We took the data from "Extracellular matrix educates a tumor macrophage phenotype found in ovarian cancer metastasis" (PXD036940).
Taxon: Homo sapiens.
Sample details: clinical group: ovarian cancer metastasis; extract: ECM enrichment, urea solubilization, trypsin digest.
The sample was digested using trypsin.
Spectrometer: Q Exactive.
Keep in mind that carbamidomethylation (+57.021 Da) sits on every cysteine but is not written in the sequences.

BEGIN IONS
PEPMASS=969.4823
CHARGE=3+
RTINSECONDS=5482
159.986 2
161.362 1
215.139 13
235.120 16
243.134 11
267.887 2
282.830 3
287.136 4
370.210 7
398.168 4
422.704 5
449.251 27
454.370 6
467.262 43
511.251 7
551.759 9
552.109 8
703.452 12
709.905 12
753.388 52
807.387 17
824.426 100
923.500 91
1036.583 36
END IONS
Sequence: IESSSASLANGHTLDLNCLVASQAPHTI, highly likely, 90%
Modifications: only the fixed ones; Molecular formula: C122H200N36O44S; Precursor error: +0.4 ppm; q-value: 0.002; Protein match: Basement membrane-specific heparan sulfate proteoglycan core protein (HSPG2, P98160); Species: Homo sapiens; Specificity: one end was not made by the enzyme
Peak identities: 824.426 [y8+], 923.500 [y9+], 753.388 [y7+], 467.262 [y4+], 1036.583 [y10+], 449.251 [y4-H2O+], 235.120 [int PH], 215.139 [a2+], 243.134 [b2+], 370.210 [y3+], 287.136 [int ASQ]